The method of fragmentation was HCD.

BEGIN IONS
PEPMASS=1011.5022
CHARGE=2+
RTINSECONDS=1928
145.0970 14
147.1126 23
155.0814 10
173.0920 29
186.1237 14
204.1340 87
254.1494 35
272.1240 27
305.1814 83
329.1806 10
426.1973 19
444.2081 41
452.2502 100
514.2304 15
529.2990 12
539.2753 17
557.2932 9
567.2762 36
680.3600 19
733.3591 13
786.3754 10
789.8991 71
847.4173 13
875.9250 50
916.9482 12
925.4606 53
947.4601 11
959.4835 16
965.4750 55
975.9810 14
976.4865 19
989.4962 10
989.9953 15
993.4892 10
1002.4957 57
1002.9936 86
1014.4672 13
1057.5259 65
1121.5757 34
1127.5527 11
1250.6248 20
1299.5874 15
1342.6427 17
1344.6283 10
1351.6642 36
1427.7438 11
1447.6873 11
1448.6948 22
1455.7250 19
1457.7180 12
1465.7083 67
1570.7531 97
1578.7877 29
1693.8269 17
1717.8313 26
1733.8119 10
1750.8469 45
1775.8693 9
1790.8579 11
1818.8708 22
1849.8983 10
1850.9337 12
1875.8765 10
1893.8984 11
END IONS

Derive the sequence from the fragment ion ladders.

The 2+ precursor ion, m/z 1011.5022, has neutral mass 2020.990 Da.

Stepping through the y ions from the C-terminus, beginning from water plus a proton (19.018):
y1 147.1126: +128.0948 = K
y2 204.1340: +57.0214 = G
y3 305.1814: +101.0474 = T
y4 452.2502: +147.0688 = F
y5 567.2762: +115.0260 = D
y6 680.3600: +113.0838 = L/I
y ion 965.4750: +285.1150 = an unresolved gap
y ion 1121.5757: +156.1007 = R
y ion 1250.6248: +129.0491 = E
y ion 1351.6642: +101.0394 = T
y ion 1465.7083: +114.0441 = N
y ion 1578.7877: +113.0794 = L/I
y ion 1693.8269: +115.0392 = D
y ion 1750.8469: +57.0200 = G
y ion 1849.8983: +99.0514 = V
Spacing between the final y ion and MH+: 172.10 = tentatively A + T, order unknown

b ions in order from the N-terminus, measured from a proton (1.007):
b2 173.0920: +172.0847 = tentatively A + T, order unknown
b ion 329.1806: +156.0886 = tentatively R, or G + V, order unknown
b ion 444.2081: +115.0275 = D
b ion 557.2932: +113.0851 = L/I
b ion 1057.5259: +500.2327 = an unresolved gap
b ion 1342.6427: +285.1168 = an unresolved gap
b ion 1455.7250: +113.0823 = L/I
b ion 1570.7531: +115.0281 = D
b ion 1717.8313: +147.0782 = F
b ion 1818.8708: +101.0395 = T
b ion 1875.8765: +57.0057 = G
Last b ion to whole peptide (MH+, less water): 128.11 = K

Partial sequence: [gap 172.0847]VGDLNTER[gap 285.1168]LDFTGK. Mass does not tell L from I, so L stands for either.

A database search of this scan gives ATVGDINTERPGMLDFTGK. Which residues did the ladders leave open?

172.0847 = AT (calculated 172.085)
285.1168 = PGM (calculated 285.115)
Calculated mass 2020.989 Da; observed 2020.990 Da.

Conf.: high, 99%
Fragment assignments:
ion	m/z
y4	452.2502
b15	1570.7531
y2	204.1340
precursor-NH3++	1002.9936
y3	305.1814
y14++	789.8991
y13	1465.7083
b10	1057.5259
precursor-H2O++	1002.4957
y9	965.4750
y17++	925.4606
y16++	875.9250
y16	1750.8469
b5	444.2081
y12	1351.6642
y5	567.2762
b3-H2O	254.1494
y10	1121.5757
b2	173.0920
y14	1578.7877
int(VGD)	272.1240
b16	1717.8313
y1	147.1126
y13-NH3	1448.6948
b17	1818.8708
y11	1250.6248
y6	680.3600
b14	1455.7250
y18++ 13C	976.4865
b5-H2O	426.1973
b13	1342.6427
y15	1693.8269
int(PGMLD)	514.2304
y18++	975.9810
y2-H2O	186.1237
a2	145.0970
y13++	733.3591
y15++	847.4173
a6	529.2990
y17-NH3++	916.9482
y13-H2O	1447.6873
y9-H2O	947.4601
b2-H2O	155.0814
b4	329.1806
b18	1875.8765
y17	1849.8983
y16-NH3	1733.8119
b6	557.2932